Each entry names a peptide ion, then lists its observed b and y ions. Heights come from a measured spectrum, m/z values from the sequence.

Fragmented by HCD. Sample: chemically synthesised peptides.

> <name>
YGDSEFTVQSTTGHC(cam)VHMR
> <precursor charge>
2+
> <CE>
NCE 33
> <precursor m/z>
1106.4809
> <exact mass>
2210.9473
m/z (Th)|rel_int|ion
175.1190|18|y1+
221.0921|5|b2+
306.1594|15|y2+
336.1190|19|b3+
423.1510|9|b4+
443.2184|32|y3+
542.2867|11|y4+
552.1936|12|b5+
593.2662|3|y10++
657.2955|3|y11++
699.2620|5|b6+
702.3174|26|y5+
706.8297|5|y12++
757.3536|7|y13++
800.3098|4|b7+
830.8878|8|y14++
839.3763|21|y6+
896.3978|31|y7+
899.3781|5|b8+
938.9250|5|y16++
997.4455|32|y8+
1024.9493|3|y18++
1098.4932|40|y9+
1185.5251|88|y10+
1313.5837|100|y11+
1412.6522|46|y12+
1513.6998|45|y13+
1660.7683|16|y14+
1789.8108|3|y15+
END

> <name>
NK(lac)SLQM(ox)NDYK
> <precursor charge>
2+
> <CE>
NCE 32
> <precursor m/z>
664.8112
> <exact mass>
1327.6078
m/z (Th)|rel_int|ion
147.1128|50|y1+
310.1761|62|y2+
315.1663|100|b2+
402.1983|23|b3+
407.6736|2|y6++
425.2031|17|y3+
510.2267|4|b8++
539.2460|24|y4+
607.7897|4|y9++
686.2814|65|y5+
814.3400|30|y6+
927.4241|23|y7+
1014.4561|52|y8+
END

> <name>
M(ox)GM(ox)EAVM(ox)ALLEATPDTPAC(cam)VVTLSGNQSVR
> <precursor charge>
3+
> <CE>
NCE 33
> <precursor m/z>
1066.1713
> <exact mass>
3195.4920
m/z (Th)|rel_int|ion
175.1190|52|y1+
352.0995|9|b3+
552.1793|12|b5+
651.2477|14|b6+
660.3423|55|y6+
747.3744|100|y7+
798.2831|8|b7+
860.4584|30|y8+
869.3202|24|b8+
961.5061|68|y9+
982.4042|33|b9+
1060.5746|82|y10+
1095.4883|19|b10+
1159.6429|23|y11+
1224.5309|13|b11+
1396.6157|12|b13+
END

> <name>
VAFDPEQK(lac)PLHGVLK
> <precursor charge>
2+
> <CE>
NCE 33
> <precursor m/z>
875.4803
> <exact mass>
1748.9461
m/z (Th)|rel_int|ion
147.1128|37|y1+
171.1128|62|b2+
260.1969|24|y2+
318.1812|9|b3+
416.2867|33|y4+
433.2082|13|b4+
546.3322|9|y9++
553.3456|24|y5+
659.3799|70|y11++
763.4825|100|y7+
963.5986|28|y8+
987.4782|6|b8+
1091.6571|17|y9+
1220.6997|10|y10+
1317.7526|80|y11+
1432.7794|16|y12+
END

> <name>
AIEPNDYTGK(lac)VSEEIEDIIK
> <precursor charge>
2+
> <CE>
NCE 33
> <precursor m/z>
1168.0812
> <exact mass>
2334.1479
m/z (Th)|rel_int|ion
147.1128|26|y1+
185.1284|40|b2+
260.1969|31|y2+
314.1711|9|b3+
373.2809|17|y3+
488.3079|31|y4+
617.3505|36|y5+
674.3250|3|b12++
730.4345|21|y6+
803.3570|15|b7+
803.3676|15|b14++
859.4771|21|y7+
988.5197|17|y8+
1011.4993|27|y17++
1075.5518|100|y9+
1161.5422|13|b10+
1174.6201|64|y10+
1374.7362|19|y11+
1431.7577|72|y12+
1532.8054|53|y13+
1695.8688|15|y14+
1810.8956|11|y15+
END

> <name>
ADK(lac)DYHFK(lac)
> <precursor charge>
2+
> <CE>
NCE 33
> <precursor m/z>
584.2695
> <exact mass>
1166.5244
m/z (Th)|rel_int|ion
110.0706|37|H immonium
187.0713|33|b2+
219.1339|46|y1+
366.2024|86|y2+
387.1874|23|b3+
491.2375|24|y6++
502.2144|7|b4+
503.2613|68|y3+
548.7509|6|y7++
665.2777|4|b5+
666.3246|56|y4+
781.3515|100|y5+
802.3366|6|b6+
949.4050|3|b7+
981.4677|43|y6+
1096.4945|18|y7+
END

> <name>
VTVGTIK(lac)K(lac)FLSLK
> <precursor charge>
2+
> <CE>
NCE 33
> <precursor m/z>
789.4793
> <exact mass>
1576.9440
m/z (Th)|rel_int|ion
147.1128|11|y1+
201.1234|12|b2+
260.1969|7|y2+
357.2133|100|b4+
458.2609|53|b5+
571.3450|8|b6+
1007.6136|58|y7+
1120.6976|26|y8+
1221.7454|43|y9+
END